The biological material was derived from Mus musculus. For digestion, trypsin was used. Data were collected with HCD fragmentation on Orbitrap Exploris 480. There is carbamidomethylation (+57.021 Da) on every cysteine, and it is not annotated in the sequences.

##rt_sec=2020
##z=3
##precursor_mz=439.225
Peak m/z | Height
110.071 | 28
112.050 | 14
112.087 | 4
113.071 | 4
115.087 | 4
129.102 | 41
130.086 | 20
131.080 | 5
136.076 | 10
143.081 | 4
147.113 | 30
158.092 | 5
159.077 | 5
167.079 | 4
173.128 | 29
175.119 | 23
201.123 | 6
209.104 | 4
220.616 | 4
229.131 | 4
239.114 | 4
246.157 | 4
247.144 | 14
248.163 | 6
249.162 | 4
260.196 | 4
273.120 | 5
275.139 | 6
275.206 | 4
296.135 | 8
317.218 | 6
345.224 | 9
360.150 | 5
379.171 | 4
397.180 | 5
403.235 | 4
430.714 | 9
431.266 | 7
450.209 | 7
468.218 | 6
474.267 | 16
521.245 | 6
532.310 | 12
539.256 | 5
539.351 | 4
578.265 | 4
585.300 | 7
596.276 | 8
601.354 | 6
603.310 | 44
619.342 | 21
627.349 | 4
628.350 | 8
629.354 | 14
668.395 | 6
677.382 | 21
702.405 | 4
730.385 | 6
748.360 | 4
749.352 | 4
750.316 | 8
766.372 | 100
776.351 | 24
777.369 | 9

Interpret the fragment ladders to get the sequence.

Taking the precursor at m/z 439.225 with its charge of 3+, we get a neutral mass of 1314.653 Da.

y ions read from the C-terminal end; the starting point is water plus a proton (19.018):
y1 147.113: +128.095 = K
y2 260.196: +113.083 = L/I
y3 317.218: +57.022 = G
y4 431.266: +114.048 = N
y5 532.310: +101.044 = T
y6 619.342: +87.032 = S
Delta (MH+ - last y): 696.32 = an unresolved gap

From a start of one proton (1.007), the b ions read from the N-terminal end:
b2 159.077: +158.070 = a gap consistent with A + S, or G + T
b3 296.135: +137.058 = H
b4 397.180: +101.045 = T
b5 468.218: +71.038 = A
b6 539.256: +71.038 = A
b7 596.276: +57.020 = G

Between the cleavages of b 596.276 and y 619.342, by the precursor mass: 101.05 = T

Combined: <158.070>HTAAGTSTNGLK. These steps give only the mass of each gap. L stands for leucine or isoleucine, which have the same mass.

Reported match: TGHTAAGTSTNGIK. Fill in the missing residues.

158.070: TG, 158.069 by calculation
The whole peptide comes to 1314.653 Da, against 1314.653 measured.

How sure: 99%
Peak annotations: 129.102 (y1-H2O) | 147.113 (y1) | 110.071 (immonium H) | 619.342 (y6) | 130.086 (y1-NH3) | 532.310 (y5) | 296.135 (b3) | 596.276 (b7) | 450.209 (b5-H2O) | 431.266 (y4) | 317.218 (y3) | 521.245 (b6-H2O) | 468.218 (b5) | 273.120 (internal TNG) | 159.077 (b2) | 539.256 (b6) | 397.180 (b4) | 360.150 (internal STNG) | 131.080 (a2) | 578.265 (b7-H2O) | 260.196 (y2) | 379.171 (b4-H2O)